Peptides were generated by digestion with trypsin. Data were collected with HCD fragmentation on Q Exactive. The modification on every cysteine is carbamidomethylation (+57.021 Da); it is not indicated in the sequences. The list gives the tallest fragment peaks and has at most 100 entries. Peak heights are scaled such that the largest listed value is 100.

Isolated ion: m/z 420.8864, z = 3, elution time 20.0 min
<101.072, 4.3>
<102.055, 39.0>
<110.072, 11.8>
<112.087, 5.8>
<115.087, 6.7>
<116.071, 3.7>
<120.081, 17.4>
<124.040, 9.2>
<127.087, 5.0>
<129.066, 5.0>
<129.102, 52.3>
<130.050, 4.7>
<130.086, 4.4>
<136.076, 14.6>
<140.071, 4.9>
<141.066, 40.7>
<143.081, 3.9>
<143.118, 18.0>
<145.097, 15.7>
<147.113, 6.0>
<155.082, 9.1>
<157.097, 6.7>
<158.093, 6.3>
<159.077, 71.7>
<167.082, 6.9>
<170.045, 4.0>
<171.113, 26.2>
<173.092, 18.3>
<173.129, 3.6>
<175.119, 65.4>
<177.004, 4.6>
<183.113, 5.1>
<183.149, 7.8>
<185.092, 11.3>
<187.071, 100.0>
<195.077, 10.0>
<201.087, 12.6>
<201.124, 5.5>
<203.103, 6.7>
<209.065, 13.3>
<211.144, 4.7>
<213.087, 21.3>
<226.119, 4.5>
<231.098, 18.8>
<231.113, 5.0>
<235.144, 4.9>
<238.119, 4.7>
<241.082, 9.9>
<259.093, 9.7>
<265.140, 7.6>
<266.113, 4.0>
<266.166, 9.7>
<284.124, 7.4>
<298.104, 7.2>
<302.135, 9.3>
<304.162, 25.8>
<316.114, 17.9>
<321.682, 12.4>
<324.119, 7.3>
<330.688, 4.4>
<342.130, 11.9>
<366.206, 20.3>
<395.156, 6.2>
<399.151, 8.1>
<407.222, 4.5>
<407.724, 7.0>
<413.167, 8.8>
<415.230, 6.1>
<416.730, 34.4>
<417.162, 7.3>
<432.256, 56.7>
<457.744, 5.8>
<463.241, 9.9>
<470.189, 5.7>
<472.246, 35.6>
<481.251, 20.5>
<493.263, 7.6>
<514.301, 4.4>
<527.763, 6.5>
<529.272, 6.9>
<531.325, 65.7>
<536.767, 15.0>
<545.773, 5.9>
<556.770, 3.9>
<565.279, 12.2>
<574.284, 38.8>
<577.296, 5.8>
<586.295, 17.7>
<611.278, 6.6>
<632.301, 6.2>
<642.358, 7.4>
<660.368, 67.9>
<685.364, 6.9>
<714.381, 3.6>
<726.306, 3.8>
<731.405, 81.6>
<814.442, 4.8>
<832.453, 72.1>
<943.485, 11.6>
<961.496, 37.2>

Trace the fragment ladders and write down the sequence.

The precursor ion at m/z 420.8864 carries charge 3+, so its neutral mass is 1259.637 Da.

y series, reading in from the C-terminus, initial value water plus a proton (19.018):
y1 175.119: +156.101 = R
y2 304.162: +129.043 = E
y3 432.256: +128.094 = K
y4 531.325: +99.069 = V
y5 660.368: +129.043 = E
y6 731.405: +71.037 = A
y7 832.453: +101.048 = T
y8 961.496: +129.043 = E
Interval from the last y ion to the full peptide (MH+): 299.15 = perhaps L/I + W (order unknown)

These singly charged ions give only part of the sequence: (299.15 Da)ETAEVKER.

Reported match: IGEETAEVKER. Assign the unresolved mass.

299.15 Da is IGE, whose residues add up to 299.148.
Total: 1259.636 Da calculated, 1259.637 Da from the precursor.

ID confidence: very high, 99%
Peaks accounted for: imm. E 102.055, imm. R-NH3 112.087, a2+ 143.118, int TA-CO 145.097, int TA-H2O 155.082, y1-NH3+ 158.093, int GE-CO 159.077, b2+ 171.113, int TA 173.092, y1+ 175.119, int GE 187.071, int AE 201.087, int ET-CO 203.103, int ET-H2O 213.087, int ET 231.098, int EE-H2O 241.082, int EE 259.093, y4++ 266.166, int ETA-H2O 284.124, int GEE-H2O 298.104, int ETA 302.135, y2+ 304.162, int GEE 316.114, y5-H2O++ 321.682, y5++ 330.688, y6++ 366.206, y7-H2O++ 407.724, y3-NH3+ 415.230, y7++ 416.730, int GEET 417.162, y3+ 432.256, y8-H2O++ 472.246, y8++ 481.251, y4-NH3+ 514.301, y4+ 531.325, y9-H2O++ 536.767, y9++ 545.773, y10-H2O++ 565.279, y10++ 574.284, y5-H2O+ 642.358, y5+ 660.368, y6-NH3+ 714.381, y6+ 731.405, y7-H2O+ 814.442, y7+ 832.453, y8-H2O+ 943.485, y8+ 961.496